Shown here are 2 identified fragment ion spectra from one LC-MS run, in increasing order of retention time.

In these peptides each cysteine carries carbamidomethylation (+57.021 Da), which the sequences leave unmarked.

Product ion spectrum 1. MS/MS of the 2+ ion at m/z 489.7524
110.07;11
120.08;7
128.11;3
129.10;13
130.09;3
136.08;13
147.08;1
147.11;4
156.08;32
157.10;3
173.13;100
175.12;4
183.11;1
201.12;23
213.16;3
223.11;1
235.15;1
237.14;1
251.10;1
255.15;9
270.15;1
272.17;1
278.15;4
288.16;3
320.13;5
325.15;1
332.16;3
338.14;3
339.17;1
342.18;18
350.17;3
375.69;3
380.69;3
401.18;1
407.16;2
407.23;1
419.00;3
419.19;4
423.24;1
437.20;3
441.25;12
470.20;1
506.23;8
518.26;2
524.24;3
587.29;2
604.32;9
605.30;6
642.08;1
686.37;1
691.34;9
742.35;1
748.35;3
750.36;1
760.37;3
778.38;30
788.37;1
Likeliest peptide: SLSSYVSVH, probability 0.99
Theoretical neutral mass: 977.4818 Da
Precursor error: +8.6 ppm
Identified fragments:
110.07;11 (immonium H)
120.08;7 (?)
128.11;3 (?)
129.10;13 (?)
130.09;3 (?)
136.08;13 (immonium Y)
147.08;1 (?)
147.11;4 (?)
156.08;32 (y1)
157.10;3 (?)
173.13;100 (a2)
175.12;4 (?)
183.11;1 (b2-18)
201.12;23 (b2)
213.16;3 (?)
223.11;1 (int. SY-28)
235.15;1 (?)
237.14;1 (y2-18)
251.10;1 (int. SY)
255.15;9 (y2)
270.15;1 (b3-18)
272.17;1 (?)
278.15;4 (?)
288.16;3 (b3)
320.13;5 (int. SSY-18)
325.15;1 (?)
332.16;3 (int. SYV-18)
338.14;3 (int. SSY)
339.17;1 (?)
342.18;18 (y3)
350.17;3 (int. SYV)
375.69;3 (?)
380.69;3 (y7-18^2)
401.18;1 (?)
407.16;2 (?)
407.23;1 (?)
419.00;3 (?)
419.19;4 (?)
423.24;1 (y4-18)
437.20;3 (int. SSYV)
441.25;12 (y4)
470.20;1 (?)
506.23;8 (?)
518.26;2 (?)
524.24;3 (?)
587.29;2 (?)
604.32;9 (y5)
605.30;6 (?)
642.08;1 (?)
686.37;1 (?)
691.34;9 (y6)
742.35;1 (?)
748.35;3 (?)
750.36;1 (?)
760.37;3 (y7-18)
778.38;30 (y7)
788.37;1 (?)

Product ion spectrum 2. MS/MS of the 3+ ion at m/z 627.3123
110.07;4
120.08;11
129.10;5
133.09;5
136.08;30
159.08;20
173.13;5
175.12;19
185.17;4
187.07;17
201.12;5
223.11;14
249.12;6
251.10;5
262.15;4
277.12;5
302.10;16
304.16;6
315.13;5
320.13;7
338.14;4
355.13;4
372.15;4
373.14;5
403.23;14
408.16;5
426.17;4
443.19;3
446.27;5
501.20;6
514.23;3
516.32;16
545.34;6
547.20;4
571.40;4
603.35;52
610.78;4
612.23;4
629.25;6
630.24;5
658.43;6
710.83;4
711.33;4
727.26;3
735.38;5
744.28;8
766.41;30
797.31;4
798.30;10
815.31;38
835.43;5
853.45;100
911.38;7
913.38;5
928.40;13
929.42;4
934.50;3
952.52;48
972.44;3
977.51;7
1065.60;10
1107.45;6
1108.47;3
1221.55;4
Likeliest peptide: DADAQENALVSYSLVER, probability 0.90
Theoretical neutral mass: 1878.8959 Da
Precursor error: +10.2 ppm
Identified fragments:
110.07;4 (?)
120.08;11 (?)
129.10;5 (?)
133.09;5 (?)
136.08;30 (immonium Y)
159.08;20 (a2)
173.13;5 (int. SL-28)
175.12;19 (y1)
185.17;4 (?)
187.07;17 (b2)
201.12;5 (int. SL)
223.11;14 (int. SY-28)
249.12;6 (?)
251.10;5 (int. SY)
262.15;4 (?)
277.12;5 (?)
302.10;16 (b3)
304.16;6 (y2)
315.13;5 (int. DAQ)
320.13;7 (int. SYS-18)
338.14;4 (int. SYS)
355.13;4 (b4-18)
372.15;4 (int. QEN)
373.14;5 (b4)
403.23;14 (y3)
408.16;5 (?)
426.17;4 (?)
443.19;3 (int. AQEN)
446.27;5 (?)
501.20;6 (b5)
514.23;3 (?)
516.32;16 (y4)
545.34;6 (?)
547.20;4 (?)
571.40;4 (?)
603.35;52 (y5)
610.78;4 (?)
612.23;4 (b6-18)
629.25;6 (?)
630.24;5 (b6)
658.43;6 (?)
710.83;4 (?)
711.33;4 (?)
727.26;3 (b7-17)
735.38;5 (?)
744.28;8 (b7)
766.41;30 (y6)
797.31;4 (b8-18)
798.30;10 (b8-17)
815.31;38 (b8)
835.43;5 (y7-18)
853.45;100 (y7)
911.38;7 (b9-17)
913.38;5 (?)
928.40;13 (b9)
929.42;4 (?)
934.50;3 (y8-18)
952.52;48 (y8)
972.44;3 (?)
977.51;7 (?)
1065.60;10 (y9)
1107.45;6 (?)
1108.47;3 (?)
1221.55;4 (?)

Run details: The material is from Homo sapiens. The method of fragmentation was HCD.